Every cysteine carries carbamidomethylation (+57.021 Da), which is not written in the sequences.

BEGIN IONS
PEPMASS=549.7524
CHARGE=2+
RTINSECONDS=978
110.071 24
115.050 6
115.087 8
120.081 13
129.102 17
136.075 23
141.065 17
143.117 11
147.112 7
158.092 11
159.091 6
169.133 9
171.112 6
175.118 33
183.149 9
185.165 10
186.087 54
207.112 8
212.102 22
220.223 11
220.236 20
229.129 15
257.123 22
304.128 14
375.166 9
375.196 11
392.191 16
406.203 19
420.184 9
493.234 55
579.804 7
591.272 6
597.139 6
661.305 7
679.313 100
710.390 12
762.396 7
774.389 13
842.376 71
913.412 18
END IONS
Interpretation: GGAAYWSGSSR
Confidence: 0.99
PTMs: none
Molecular formula: C47H67N15O16
Precursor error: +1.1 ppm
Cleavages seen: 7 of 10
Neutral mass: 1097.490 Da
Residues the ladder does not order: G8-S10
Identified fragments:
m/z 115.050: b2
m/z 136.075: Imm-Y
m/z 158.092: a3
m/z 159.091: Imm-W
m/z 175.118: y1
m/z 186.087: b3
m/z 229.129: a4
m/z 257.123: b4
m/z 392.191: a5
m/z 406.203: y4
m/z 420.184: b5
m/z 493.234: y5
m/z 661.305: y6-18
m/z 679.313: y6
m/z 842.376: y7
m/z 913.412: y8

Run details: Experimental condition: organism: Homo sapiens; material: ancient dental calculus; protein fraction: insoluble (GuHCl). Cleaved with trypsin.